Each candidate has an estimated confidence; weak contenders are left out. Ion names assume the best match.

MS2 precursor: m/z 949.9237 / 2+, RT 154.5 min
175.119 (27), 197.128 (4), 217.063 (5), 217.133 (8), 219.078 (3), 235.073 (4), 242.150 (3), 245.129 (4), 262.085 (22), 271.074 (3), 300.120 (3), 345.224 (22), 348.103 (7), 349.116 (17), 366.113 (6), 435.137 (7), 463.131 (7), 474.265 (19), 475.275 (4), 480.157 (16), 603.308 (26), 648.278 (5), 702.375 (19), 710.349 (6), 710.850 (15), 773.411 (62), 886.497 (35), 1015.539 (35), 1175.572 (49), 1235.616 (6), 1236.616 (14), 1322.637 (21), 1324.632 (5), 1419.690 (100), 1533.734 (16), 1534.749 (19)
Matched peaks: y1 175.119, b2-H2O 217.063, int. PF-CO 217.133, int. SM 219.078, b2 235.073, int. PF 245.129, y3 345.224, b3-H2O 348.103, b3 366.113, b4-NH3 463.131, y4 474.265, b4 480.157, y5 603.308, y6 702.375, y12++ 710.349, y7 773.411, y8 886.497, y9 1015.539, y10 1175.572, y11 1322.637, y12 1419.690, y13 1533.734, y13 isotope 1534.749
Best candidate: M[Oxidation]SMNPFC[Carbamidomethyl]EIAVEEAVR, 75%; else MSM[Oxidation]NPFC[Carbamidomethyl]EIAVEEAVR, 20%
The doubt is over which residue is modified.
Neutral mass: 1897.833 Da

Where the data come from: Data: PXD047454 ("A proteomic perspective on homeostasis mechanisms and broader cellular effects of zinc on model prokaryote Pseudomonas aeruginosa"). Organism: Pseudomonas aeruginosa PAO1. Conditions of this sample: material: cells; medium: M9 minimal medium; time: 16 h (mid-log phase). Protease: trypsin. For these measurements the instrument was Q Exactive.